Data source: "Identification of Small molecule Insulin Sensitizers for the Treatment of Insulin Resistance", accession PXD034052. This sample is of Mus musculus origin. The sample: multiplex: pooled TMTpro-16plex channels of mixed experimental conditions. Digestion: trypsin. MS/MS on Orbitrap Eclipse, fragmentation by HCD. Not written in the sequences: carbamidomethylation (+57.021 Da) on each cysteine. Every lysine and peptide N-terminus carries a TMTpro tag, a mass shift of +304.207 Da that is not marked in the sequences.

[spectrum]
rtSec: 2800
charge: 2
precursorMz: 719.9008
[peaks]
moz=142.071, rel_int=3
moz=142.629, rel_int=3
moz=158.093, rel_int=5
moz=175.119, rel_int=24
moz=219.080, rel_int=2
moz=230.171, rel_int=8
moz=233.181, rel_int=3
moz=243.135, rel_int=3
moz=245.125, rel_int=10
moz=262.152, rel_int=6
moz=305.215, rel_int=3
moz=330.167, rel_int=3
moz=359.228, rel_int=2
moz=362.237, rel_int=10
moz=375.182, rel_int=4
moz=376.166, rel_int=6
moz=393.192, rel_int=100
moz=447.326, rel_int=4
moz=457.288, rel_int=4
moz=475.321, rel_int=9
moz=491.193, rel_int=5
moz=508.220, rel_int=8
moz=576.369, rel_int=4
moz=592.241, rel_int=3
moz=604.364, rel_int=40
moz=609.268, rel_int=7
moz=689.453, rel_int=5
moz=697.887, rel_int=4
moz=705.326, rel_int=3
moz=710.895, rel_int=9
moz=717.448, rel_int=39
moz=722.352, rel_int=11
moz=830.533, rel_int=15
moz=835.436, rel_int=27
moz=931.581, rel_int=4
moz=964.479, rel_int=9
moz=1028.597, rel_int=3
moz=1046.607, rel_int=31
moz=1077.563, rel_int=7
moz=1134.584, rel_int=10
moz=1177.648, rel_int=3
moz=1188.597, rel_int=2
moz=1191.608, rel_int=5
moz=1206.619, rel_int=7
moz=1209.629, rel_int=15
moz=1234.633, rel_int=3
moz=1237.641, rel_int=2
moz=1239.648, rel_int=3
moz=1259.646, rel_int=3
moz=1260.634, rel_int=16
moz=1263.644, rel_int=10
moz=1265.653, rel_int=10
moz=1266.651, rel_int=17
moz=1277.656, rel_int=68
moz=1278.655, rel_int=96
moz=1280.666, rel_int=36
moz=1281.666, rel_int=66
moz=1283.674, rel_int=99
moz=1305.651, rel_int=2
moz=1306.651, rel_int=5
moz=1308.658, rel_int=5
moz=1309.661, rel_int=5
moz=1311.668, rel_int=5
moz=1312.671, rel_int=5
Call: GLEILTDMSR
Confidence in the match: 0.99
Runners-up: none found
PTMs: only the fixed ones | Molecular formula: C55[13C]7H108N14[15N]2O20S | Explained intensity: 45% | Protein match: T-complex protein 1 subunit delta (Cct4, P80315) | Position in protein: 144-153 | Taxon: Mus musculus | Precursor neutral mass: 1437.787 Da | Order not shown by the fragments: none
Matched peaks: 158.093 = y1-NH3; 175.119 = y1; 219.080 = internal MS; 243.135 = internal LE; 245.125 = y2-NH3; 262.152 = y2; 305.215 = tag ion; 330.167 = internal LTD; 362.237 = b1; 375.182 = y3-H2O; 376.166 = y3-NH3; 393.192 = y3; 447.326 = a2; 475.321 = b2; 491.193 = y4-NH3; 508.220 = y4; 576.369 = a3; 592.241 = y5-NH3; 604.364 = b3; 609.268 = y5; 689.453 = a4; 705.326 = y6-NH3; 710.895 = p-H2O 2+; 717.448 = b4; 722.352 = y6; 830.533 = b5; 835.436 = y7; 931.581 = b6; 964.479 = y8; 1028.597 = b7-H2O; 1046.607 = b7; 1077.563 = y9; 1177.648 = b8